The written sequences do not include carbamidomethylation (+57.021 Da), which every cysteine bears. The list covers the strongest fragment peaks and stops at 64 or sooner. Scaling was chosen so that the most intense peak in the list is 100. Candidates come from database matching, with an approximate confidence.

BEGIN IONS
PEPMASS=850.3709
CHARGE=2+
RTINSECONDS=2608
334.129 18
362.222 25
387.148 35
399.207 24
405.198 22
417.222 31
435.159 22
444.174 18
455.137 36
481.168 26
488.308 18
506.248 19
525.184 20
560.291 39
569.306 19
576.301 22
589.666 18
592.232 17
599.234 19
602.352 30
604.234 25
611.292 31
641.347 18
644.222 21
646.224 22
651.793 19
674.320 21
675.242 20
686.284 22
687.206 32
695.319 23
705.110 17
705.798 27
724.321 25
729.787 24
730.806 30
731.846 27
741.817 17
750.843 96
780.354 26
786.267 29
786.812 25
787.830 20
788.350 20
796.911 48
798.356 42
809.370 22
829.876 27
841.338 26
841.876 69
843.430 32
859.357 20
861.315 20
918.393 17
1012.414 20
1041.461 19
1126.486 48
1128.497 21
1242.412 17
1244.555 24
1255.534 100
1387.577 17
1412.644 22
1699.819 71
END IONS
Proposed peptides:
#1 AEIMEGENNTYCIR (about even)
Precursor neutral mass: 1698.727 Da
Ion assignments: 611.292 is y_4; 1126.486 is y_9; 1255.534 is y_10; 695.319 is y_5-NH3; 809.370 is y_6-NH3; 741.817 is y_12-NH3++; 841.876 is prec-NH3++

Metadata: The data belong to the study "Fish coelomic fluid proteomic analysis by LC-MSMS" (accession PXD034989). Protease: trypsin. Data were collected on timsTOF Pro.